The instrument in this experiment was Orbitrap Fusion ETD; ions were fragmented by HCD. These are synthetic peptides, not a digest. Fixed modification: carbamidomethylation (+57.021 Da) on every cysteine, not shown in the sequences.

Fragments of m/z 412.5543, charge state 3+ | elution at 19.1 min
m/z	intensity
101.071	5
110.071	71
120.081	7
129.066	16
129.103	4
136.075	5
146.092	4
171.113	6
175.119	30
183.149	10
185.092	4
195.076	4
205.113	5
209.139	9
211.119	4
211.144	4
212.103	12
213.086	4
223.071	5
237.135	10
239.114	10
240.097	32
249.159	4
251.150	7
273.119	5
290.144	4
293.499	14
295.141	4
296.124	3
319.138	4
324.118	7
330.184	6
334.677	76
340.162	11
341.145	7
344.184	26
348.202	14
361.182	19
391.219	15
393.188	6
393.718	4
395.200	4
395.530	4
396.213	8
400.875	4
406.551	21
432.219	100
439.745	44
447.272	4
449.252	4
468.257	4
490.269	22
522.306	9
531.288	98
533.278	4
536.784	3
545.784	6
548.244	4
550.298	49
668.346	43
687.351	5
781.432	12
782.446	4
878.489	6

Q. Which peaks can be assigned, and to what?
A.
  175.119 y1 +R
  290.144 y2 +D
  361.182 y3 +A
  432.219 y4 +A
  531.288 y5 +V
  668.346 y6 +H
  334.677 y6 2+
  781.432 y7 +L
  391.219 y7 2+
  878.489 y8 +P
  439.745 y8 2+
  293.499 y8 3+
  490.269 y9 2+ +T
  273.119 y2-NH3
  545.784 y10-NH3 2+
  239.114 b2-H2O
  240.097 b2-NH3
  340.162 b3-H2O
  341.145 b3-NH3
  550.298 b5-H2O
  687.351 b6-H2O
  344.184 b6-H2O 2+
  393.718 b7-H2O 2+
  101.071 a1
  406.551 parent-H2O 3+
  171.113 VA internal
  183.149 PL-CO internal
  209.139 HV-CO internal
  211.144 PL internal
  237.135 HV internal
  251.150 LH internal
  348.202 PLH internal
  447.272 PLHV internal
  449.252 TPLH internal
  110.071 Imm-H
  782.446 y7 13C

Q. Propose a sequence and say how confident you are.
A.
1. QQTPLHVAADR	high